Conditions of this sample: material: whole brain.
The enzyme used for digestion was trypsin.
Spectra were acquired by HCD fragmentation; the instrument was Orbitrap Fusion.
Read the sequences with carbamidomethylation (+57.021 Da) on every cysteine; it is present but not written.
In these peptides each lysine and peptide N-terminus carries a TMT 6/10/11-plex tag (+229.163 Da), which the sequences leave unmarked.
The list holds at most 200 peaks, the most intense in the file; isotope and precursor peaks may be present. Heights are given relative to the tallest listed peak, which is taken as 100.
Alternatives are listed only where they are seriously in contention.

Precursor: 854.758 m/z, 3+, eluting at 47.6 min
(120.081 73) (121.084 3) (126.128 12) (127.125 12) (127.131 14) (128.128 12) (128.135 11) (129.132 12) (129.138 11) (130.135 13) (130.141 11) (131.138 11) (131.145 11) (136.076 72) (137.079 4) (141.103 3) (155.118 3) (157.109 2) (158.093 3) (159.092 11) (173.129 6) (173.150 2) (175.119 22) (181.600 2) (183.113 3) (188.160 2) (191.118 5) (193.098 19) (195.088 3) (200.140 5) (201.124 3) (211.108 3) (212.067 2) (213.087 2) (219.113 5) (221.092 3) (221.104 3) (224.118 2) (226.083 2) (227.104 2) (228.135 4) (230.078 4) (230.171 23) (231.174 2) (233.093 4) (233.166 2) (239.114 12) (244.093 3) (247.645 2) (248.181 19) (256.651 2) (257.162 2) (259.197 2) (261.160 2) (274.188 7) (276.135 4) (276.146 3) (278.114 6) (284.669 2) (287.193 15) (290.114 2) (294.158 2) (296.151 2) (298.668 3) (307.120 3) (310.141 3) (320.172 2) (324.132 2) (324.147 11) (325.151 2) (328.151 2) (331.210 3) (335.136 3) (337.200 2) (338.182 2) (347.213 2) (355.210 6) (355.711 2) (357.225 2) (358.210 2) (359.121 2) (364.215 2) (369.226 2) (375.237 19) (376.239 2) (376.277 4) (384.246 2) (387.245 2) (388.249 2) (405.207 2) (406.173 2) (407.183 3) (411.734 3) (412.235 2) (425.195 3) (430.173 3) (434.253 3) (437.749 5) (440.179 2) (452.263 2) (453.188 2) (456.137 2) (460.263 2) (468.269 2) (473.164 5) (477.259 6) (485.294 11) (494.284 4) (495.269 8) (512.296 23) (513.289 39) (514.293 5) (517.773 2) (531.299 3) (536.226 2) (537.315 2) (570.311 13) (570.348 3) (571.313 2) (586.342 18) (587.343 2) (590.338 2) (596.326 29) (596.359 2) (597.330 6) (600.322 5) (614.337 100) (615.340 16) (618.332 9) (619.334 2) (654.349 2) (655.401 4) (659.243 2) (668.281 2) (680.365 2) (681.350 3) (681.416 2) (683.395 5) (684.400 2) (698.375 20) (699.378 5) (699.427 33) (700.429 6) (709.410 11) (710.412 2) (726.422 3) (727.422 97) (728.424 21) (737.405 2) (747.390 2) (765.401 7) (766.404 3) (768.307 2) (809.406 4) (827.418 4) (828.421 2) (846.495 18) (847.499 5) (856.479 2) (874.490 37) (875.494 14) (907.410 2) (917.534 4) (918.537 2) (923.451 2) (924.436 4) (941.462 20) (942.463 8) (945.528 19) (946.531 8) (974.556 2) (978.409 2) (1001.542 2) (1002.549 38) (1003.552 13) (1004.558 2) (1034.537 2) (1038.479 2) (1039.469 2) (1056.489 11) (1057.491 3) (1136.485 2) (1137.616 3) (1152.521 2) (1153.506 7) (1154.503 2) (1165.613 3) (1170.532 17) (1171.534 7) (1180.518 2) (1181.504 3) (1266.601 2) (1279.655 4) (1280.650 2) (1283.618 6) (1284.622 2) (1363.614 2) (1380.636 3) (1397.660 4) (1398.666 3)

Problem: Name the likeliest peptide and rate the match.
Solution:
#1 GPETLFAGYNLNDNEWHTVR, 99%

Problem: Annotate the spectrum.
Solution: 120.081 immonium F | 121.084 immonium F isotope | 126.128 reporter | 127.125 reporter | 127.131 reporter | 128.128 reporter | 128.135 reporter | 129.132 reporter | 129.138 reporter | 130.135 reporter | 130.141 reporter | 131.138 reporter | 131.145 reporter | 136.076 immonium Y | 137.079 immonium Y isotope | 157.109 y1-H2O | 158.093 y1-NH3 | 159.092 immonium W | 173.129 internal TV-CO | 175.119 y1 | 183.113 internal TV-H2O | 191.118 internal FA-CO | 193.098 internal GY-CO | 200.140 internal NL-CO | 201.124 internal TV | 219.113 internal FA | 221.092 internal GY | 221.104 internal HT-H2O | 226.083 internal NE-H2O | 227.104 internal PE | 228.135 internal NL | 230.078 internal ND | 230.171 tag ion | 231.174 tag ion isotope | 233.166 internal LF-CO | 239.114 internal HT | 244.093 internal NE | 247.645 y4-H2O++ | 256.651 y4++ | 257.162 y2-NH3 | 259.197 a1 | 261.160 internal LF | 274.188 y2 | 276.135 internal FAG | 278.114 internal YN | 287.193 b1 | 296.151 internal WH-CO | 310.141 internal PET-H2O | 320.172 internal HTV-H2O | 324.147 internal WH | 325.151 internal WH isotope | 328.151 internal PET | 335.136 internal GYN | 338.182 internal HTV | 357.225 y3-H2O | 358.210 y3-NH3 | 359.121 internal DNE | 375.237 y3 | 376.239 y3 isotope | 384.246 b2 | 405.207 y6-H2O++ | 406.173 internal AGYN | 407.183 internal WHT-H2O | 425.195 internal WHT | 430.173 internal NEW | 453.188 internal EWH | 473.164 internal NDNE | 485.294 a3 | 494.284 y4-H2O | 512.296 y4 | 513.289 b3 | 514.293 b3 isotope | 586.342 a4 | 587.343 a4 isotope | 596.326 b4-H2O | 597.330 b4-H2O isotope | 614.337 b4 | 615.340 b4 isotope | 680.365 y5-H2O | 681.350 y5-NH3 | 698.375 y5 | 699.378 y5 isotope | 699.427 a5 | 700.429 a5 isotope | 709.410 b5-H2O | 710.412 b5-H2O isotope | 727.422 b5 | 728.424 b5 isotope | 809.406 y6-H2O | 827.418 y6 | 828.421 y6 isotope | 846.495 a6 | 847.499 a6 isotope | 856.479 b6-H2O | 874.490 b6 | 875.494 b6 isotope | 917.534 a7 | 918.537 a7 isotope | 923.451 y7-H2O | 924.436 y7-NH3 | 941.462 y7 | 942.463 y7 isotope | 945.528 b7 | 946.531 b7 isotope | 974.556 a8 | 1002.549 b8 | 1003.552 b8 isotope | 1004.558 b8 2nd isotope | 1038.479 y8-H2O | 1039.469 y8-NH3 | 1056.489 y8 | 1057.491 y8 isotope | 1137.616 a9 | 1152.521 y9-H2O | 1153.506 y9-NH3 | 1154.503 y9-NH3 isotope | 1165.613 b9 | 1170.532 y9 | 1171.534 y9 isotope | 1266.601 y10-NH3 | 1279.655 b10 | 1280.650 b10 isotope | 1283.618 y10 | 1284.622 y10 isotope | 1380.636 y11-NH3 | 1397.660 y11 | 1398.666 y11 isotope

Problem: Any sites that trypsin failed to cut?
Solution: Count: 0.